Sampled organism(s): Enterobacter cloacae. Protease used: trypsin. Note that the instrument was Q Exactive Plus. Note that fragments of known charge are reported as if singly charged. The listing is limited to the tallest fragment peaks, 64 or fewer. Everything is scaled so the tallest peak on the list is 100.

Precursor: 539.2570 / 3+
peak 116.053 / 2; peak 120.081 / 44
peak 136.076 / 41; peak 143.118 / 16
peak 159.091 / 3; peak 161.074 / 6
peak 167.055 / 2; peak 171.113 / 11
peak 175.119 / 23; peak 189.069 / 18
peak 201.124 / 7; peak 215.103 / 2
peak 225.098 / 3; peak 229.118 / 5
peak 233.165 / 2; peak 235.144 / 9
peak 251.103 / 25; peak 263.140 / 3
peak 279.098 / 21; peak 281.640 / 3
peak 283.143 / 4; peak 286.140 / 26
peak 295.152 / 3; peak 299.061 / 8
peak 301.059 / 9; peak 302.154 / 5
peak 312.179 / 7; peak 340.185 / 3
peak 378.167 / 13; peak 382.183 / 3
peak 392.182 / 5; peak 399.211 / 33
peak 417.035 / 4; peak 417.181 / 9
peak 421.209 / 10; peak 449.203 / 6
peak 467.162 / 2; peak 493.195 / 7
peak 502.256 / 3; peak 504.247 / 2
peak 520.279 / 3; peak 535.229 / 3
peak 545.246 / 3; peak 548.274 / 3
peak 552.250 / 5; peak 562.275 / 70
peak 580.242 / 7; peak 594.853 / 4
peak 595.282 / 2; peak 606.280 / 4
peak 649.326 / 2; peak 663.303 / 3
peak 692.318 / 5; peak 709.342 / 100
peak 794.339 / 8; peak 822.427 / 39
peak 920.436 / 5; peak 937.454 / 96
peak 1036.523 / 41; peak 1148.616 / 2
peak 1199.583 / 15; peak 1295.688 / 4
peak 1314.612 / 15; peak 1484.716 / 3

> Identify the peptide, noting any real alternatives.
MGLDYVDIFYSHR
Chance of being right: 0.99

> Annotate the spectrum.
709.342 y5 | 937.454 y7 | 562.275 y4 | 120.081 immonium F | 1036.523 y8 | 136.076 immonium Y | 822.427 y6 | 399.211 y3 | 286.140 int(GLD) | 251.103 int(YS) | 175.119 y1 | 279.098 int(DY) | 189.069 b2 | 143.118 int(GL-CO) | 1199.583 y9 | 1314.612 y10 | 378.167 int(DYV) | 171.113 int(GL) | 417.181 b4 | 235.144 int(YV-CO) | 794.339 b7 | 493.195 int(DYVD) | 312.179 y2 | 201.124 int(LD-CO) | 580.242 b5 | 161.074 a2 | 449.203 int(GLDY) | 229.118 int(LD) | 552.250 a5 | 392.182 int(LDY) | 302.154 b3 | 692.318 y5-NH3 | 263.140 int(YV) | 382.183 y3-NH3 | 535.229 int(FYSH) | 545.246 y4-NH3 | 295.152 y2-NH3 | 281.640 y4²⁺ | 1484.716 y12 | 225.098 int(SH) | 215.103 int(VD)

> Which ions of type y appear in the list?
y1, y2, y3, y4, y5, y6, y7, y8, y9, y10 and y12.

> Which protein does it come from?
Aldo/keto reductase (HWQ14_08755, A0A7H8UCX8), residues 127 to 139.